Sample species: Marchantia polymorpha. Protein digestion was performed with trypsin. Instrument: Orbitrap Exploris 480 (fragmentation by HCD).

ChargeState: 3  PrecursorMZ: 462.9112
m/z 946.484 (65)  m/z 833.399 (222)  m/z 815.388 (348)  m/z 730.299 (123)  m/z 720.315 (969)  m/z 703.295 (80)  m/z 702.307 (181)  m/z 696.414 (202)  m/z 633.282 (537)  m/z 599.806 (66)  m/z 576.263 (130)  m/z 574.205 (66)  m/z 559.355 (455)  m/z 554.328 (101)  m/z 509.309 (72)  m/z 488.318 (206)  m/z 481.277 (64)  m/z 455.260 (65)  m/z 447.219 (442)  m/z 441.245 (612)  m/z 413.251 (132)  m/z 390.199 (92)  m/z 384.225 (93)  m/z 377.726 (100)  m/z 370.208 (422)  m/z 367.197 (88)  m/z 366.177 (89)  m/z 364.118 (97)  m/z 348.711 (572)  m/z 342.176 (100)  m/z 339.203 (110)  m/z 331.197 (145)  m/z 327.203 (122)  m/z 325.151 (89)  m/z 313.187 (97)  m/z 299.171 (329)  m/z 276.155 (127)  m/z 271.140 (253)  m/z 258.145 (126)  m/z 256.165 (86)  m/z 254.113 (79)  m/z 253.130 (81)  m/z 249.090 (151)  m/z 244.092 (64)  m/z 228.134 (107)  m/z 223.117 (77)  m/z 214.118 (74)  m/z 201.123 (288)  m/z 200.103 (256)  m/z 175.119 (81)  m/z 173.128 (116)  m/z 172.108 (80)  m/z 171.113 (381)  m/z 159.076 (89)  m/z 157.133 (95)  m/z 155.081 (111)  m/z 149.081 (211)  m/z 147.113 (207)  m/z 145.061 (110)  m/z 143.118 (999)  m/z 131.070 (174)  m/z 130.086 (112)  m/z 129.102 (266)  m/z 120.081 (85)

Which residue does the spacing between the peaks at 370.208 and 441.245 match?
The step is 71.037; alanine (A) has residue mass 71.037 and matches it.

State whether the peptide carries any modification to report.
Modifications to report: none.

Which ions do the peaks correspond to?
y1 +K 147.113
y2 +E 276.155
y3 +N 390.199
y4 +G 447.219
y5 +E 576.263
y6 +G 633.282
y7 +S 720.315
y8 +L 833.399
y9 +I 946.484
b2 +AV 171.113
b3 +Q 299.171
b4 +A 370.208
b5 +A 441.245
b6 +I 554.328
y1-H2O 129.102
y1-NH3 130.086
y2-H2O 258.145
y7-H2O 702.307
y7-NH3 703.295
y8-H2O 815.388
y12-H2O++ 599.806
a2 143.118
a5 413.251
SG internal 145.061
QA-CO internal 172.108
LS-CO internal 173.128
QA internal 200.103
LS internal 201.123
VQ internal 228.134
NE internal 244.092
AAI internal 256.165
QAA internal 271.140
QAAI internal 384.225

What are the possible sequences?
AVQAAILSGEGNEK
ID confidence: 99%